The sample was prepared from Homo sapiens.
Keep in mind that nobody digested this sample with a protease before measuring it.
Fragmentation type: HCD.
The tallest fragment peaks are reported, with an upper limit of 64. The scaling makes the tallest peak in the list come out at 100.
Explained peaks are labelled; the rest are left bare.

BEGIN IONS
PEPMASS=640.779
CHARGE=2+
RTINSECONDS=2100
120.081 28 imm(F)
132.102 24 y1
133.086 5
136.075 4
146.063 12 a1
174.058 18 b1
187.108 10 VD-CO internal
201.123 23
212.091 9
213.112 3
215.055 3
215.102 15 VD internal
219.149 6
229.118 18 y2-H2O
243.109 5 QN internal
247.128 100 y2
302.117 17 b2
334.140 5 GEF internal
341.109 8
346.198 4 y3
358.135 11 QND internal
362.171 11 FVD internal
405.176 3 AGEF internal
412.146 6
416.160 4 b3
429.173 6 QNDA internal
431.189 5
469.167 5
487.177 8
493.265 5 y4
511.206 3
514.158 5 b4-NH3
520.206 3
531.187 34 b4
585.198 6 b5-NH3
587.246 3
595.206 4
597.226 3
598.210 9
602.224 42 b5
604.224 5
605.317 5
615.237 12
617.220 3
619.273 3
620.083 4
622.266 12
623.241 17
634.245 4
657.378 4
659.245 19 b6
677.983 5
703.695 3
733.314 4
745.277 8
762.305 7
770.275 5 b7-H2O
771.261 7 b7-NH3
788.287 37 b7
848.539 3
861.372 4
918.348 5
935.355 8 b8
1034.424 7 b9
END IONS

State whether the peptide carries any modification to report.
Yes - acetylation on the N-terminus.

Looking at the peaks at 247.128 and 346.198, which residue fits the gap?
Difference 99.070, in line with valine (V) (residue mass 99.068).

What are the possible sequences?
[Acetyl]-MQNDAGEFVDL (99%)